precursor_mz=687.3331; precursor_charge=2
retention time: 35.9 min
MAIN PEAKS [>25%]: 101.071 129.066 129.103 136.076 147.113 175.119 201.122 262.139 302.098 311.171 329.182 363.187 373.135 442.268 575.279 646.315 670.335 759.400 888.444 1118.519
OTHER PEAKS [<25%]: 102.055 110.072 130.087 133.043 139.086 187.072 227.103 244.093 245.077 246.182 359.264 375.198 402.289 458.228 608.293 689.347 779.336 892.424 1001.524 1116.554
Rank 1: AGEDIELAAEAER (confidence 0.99)
Modifications: none; Precursor mass error: +3.4 ppm; Matched intensity: 48%; Cleavages seen: 9 of 12; Order not shown by the fragments: A1-G2, A9-E10, A11-E12
Fragment matches:
ion	m/z
a2	101.07
E immonium	102.06
b2	129.07
y1	175.12
int. GE	187.07
int. ED	245.08
int. GED	302.10
b4	373.14
y3	375.20
y5	575.28
y6	646.32
y7	759.40
y8	888.44
y9	1001.52
y10	1116.55

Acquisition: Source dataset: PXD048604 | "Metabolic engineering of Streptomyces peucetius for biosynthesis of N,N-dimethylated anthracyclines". The biological material was derived from Streptomyces peucetius subsp. caesius. enzyme=trypsin. The measurements used Q Exactive HF as the mass spectrometer and HCD for fragmentation.